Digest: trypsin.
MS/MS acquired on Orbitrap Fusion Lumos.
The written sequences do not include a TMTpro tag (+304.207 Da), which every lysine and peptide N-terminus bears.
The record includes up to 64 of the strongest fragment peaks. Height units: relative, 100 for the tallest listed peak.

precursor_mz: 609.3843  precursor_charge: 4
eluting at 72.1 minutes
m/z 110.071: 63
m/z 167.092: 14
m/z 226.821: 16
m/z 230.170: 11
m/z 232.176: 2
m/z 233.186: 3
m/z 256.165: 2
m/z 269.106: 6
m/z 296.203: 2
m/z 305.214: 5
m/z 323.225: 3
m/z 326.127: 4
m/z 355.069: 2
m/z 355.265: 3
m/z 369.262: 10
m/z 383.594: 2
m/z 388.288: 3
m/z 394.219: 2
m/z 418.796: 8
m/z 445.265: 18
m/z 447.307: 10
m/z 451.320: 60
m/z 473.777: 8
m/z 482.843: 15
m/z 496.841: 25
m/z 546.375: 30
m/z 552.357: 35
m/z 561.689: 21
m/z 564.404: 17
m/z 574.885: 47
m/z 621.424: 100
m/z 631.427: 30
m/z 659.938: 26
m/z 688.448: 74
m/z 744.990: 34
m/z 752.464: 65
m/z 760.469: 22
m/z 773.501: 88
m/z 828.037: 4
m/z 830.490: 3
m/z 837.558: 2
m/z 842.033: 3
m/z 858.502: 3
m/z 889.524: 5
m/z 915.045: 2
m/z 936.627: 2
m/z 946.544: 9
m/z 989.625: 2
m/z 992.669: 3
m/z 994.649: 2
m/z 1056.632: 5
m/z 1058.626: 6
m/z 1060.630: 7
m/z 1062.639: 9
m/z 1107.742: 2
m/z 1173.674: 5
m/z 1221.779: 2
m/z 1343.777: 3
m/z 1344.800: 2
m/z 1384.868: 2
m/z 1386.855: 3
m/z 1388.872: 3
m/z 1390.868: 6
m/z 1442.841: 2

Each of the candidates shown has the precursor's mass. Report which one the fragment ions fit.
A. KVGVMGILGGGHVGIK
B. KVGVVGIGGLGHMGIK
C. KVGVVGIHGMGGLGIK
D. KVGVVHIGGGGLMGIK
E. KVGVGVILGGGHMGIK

KVGVVGIGGLGHMGIK, choice B. Totals of matched b and y ions: 9 for A, 25 for B, 14 for C, 14 for D and 21 for E.

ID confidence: high, 99%
Fragment ions: 451.320: y1, 564.404: y2, 621.424: y3, 752.464: y4, 889.524: y5, 445.265: y5++, 946.544: y6, 473.777: y6++, 1173.674: y9, 1343.777: y11, 1442.841: y12, 369.262: b1++, 418.796: b2++, 447.307: b3++, 992.669: b4, 496.841: b4++, 546.375: b5++, 574.885: b6++, 631.427: b7++, 659.938: b8++, 688.448: b9++, 744.990: b10++, 773.501: b11++, 842.033: b12++, 561.689: b12+++, 256.165: internal VGV, 269.106: internal HM, 326.127: internal GHM, 110.071: imm H, 305.214: intact tag